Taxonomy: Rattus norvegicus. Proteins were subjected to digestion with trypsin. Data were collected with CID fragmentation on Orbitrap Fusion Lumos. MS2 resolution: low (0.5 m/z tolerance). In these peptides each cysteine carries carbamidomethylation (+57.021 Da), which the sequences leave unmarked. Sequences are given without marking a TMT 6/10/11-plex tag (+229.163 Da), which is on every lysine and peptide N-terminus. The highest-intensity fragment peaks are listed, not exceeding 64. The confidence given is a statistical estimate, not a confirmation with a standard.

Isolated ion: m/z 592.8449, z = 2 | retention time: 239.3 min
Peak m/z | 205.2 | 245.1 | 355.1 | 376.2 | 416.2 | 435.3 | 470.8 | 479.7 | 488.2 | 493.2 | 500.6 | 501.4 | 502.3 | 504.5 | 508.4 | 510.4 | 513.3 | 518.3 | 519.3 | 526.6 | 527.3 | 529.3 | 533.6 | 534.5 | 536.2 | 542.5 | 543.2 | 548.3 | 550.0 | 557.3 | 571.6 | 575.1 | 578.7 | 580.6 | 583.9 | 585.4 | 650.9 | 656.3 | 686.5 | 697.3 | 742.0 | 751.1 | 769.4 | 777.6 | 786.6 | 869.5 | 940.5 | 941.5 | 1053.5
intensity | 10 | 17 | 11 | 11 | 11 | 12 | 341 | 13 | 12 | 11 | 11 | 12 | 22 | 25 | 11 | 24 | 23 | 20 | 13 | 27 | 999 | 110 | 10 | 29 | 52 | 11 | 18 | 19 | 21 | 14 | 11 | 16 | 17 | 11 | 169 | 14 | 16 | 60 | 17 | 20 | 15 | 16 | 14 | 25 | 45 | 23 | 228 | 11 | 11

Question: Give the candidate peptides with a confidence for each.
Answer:
1) WLPAGDALL: 99%

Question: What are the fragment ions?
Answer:
656.3,y7
529.3,b2 +WL
697.3,b4 +PA
869.5,b6 +GD
940.5,b7 +A
583.9,precursor-H2O++
941.5,b7 isotope

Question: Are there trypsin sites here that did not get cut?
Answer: Missed sites: 0.

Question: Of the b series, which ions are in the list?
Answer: b2, b4, b6 and b7.